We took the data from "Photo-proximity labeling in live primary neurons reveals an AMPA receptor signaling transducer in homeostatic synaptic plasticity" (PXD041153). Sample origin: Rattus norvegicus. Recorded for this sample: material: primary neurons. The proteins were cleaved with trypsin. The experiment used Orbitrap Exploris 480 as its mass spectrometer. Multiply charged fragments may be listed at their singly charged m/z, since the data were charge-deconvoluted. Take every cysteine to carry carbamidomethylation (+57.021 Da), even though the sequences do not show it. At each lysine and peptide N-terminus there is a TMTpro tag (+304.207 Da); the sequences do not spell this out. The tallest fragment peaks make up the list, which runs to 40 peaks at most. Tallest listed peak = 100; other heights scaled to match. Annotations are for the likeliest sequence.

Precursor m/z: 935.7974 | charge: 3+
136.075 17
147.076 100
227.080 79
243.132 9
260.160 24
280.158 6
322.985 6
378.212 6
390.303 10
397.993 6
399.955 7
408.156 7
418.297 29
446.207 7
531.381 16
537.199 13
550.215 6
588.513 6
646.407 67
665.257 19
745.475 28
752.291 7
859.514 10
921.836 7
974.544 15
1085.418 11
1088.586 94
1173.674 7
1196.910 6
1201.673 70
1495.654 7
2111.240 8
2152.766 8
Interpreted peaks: y1 (147.076) | y2 (260.160) | b1 (418.297) | b2 (531.381) | b3 (646.407) | b4 (745.475) | b5 (859.514) | b6 (974.544) | b7 (1088.586) | b8 (1201.673) | y2-NH3 (243.132) | a1 (390.303) | a8 (1173.674) | internal PYM[Oxidation] (408.156) | internal PYM[Oxidation]E (537.199) | internal PYM[Oxidation]EQ (665.257) | internal PYM[Oxidation]EQS (752.291) | Imm-Y (136.075)
Best match: ILDVNDNIPYM[Oxidation]EQSSYTIEIQ 0.90 or ILDVNDNIP[Oxidation]YMEQSSYTIEIQ 0.10
The doubt is over which residue is modified.
Modified residues: oxidation on M11
Chemical formula: C117[13C]7H194N26[15N]2O43S
Calculated mass: 2804.3751 Da
Mass error: -1.7 ppm
Source protein: Desmoglein-1 (DSG1, Q02413)
Taxon: Homo sapiens
Neutral mass: 2804.370 Da